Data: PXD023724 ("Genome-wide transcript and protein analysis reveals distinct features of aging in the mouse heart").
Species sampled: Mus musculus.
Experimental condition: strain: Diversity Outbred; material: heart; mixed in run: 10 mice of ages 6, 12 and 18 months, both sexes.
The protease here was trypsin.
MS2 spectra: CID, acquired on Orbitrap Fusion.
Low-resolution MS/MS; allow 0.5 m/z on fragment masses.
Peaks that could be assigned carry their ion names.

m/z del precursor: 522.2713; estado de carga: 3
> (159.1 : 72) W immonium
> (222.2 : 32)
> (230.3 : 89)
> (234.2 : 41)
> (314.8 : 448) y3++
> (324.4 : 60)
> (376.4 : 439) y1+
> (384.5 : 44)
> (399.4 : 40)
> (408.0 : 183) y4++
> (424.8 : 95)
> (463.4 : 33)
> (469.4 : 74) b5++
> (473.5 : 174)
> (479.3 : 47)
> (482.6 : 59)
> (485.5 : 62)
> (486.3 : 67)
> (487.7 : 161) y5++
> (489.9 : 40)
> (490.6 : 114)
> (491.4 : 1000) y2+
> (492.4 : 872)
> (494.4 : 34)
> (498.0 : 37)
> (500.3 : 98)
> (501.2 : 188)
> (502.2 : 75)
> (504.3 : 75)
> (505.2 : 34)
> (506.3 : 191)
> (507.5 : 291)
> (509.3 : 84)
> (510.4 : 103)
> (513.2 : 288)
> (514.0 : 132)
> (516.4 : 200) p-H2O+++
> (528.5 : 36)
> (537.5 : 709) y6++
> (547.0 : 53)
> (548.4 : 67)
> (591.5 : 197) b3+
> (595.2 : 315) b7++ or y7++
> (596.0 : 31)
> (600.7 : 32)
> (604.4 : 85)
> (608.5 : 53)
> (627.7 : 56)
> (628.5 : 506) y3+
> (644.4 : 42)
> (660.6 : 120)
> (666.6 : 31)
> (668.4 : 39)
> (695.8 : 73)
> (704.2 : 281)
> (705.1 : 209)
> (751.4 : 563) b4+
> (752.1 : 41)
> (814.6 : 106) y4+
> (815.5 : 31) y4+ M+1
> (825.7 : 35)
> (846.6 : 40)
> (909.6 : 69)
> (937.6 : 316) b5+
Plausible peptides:
1) [TMT6plex]-FDVC[Carbamidomethyl]WHDK[TMT6plex] - almost certain
Modified residues: a TMT 6/10/11-plex tag on the N-terminus, carbamidomethylation on C4 and a TMT 6/10/11-plex tag on K8
Molecular formula: C66[13C]8H107N15[15N]2O18S
Calculated monoisotopic mass: 1563.7910 Da
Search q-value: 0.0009